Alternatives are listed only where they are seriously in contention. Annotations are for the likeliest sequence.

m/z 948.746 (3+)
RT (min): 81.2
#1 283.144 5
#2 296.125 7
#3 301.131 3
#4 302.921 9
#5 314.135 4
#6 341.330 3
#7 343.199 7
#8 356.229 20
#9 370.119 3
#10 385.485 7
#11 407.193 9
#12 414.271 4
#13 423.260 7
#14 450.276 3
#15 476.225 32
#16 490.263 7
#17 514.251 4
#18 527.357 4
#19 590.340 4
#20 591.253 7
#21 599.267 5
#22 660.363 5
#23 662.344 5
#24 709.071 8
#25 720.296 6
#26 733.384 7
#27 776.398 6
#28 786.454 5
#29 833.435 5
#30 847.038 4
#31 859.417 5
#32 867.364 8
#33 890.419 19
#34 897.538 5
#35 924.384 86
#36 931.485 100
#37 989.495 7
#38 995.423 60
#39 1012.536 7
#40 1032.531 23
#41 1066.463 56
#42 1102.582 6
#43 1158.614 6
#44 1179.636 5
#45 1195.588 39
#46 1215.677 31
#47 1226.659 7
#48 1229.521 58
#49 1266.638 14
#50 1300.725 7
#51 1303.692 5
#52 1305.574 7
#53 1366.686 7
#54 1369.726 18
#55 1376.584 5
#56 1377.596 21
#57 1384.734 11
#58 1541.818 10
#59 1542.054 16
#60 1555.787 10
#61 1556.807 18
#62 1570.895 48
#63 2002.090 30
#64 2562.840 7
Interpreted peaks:
ion	m/z
y3	476.225
y4	591.253
y5	720.296
y6	867.364
y7	924.384
y8	995.423
y9	1066.463
y10	1229.521
y11	1376.584
b3	407.193
b8	890.419
b11	1305.574
b5-H2O++	301.131
int. PDT-H2O	296.125
int. PDT	314.135
int. PDTGLD	599.267
Interpretation: DKYPDTGLDWNYFYAAGFEDWDR (prob. 99%)
Modifications: none
Molecular formula: C133H170N30O41
Backbone bonds with an ion: 12 of 22
Neutral mass: 2843.216 Da
Order taken from the database: D1-Y3, P4-L8, D9-N11, W21-R23

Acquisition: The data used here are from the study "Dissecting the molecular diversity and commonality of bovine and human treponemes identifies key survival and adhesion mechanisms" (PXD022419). Sample conditions: organism: Treponema phagedenis; material: cell pellet. Proteolysis: trypsin. Acquisition was done on Q Exactive.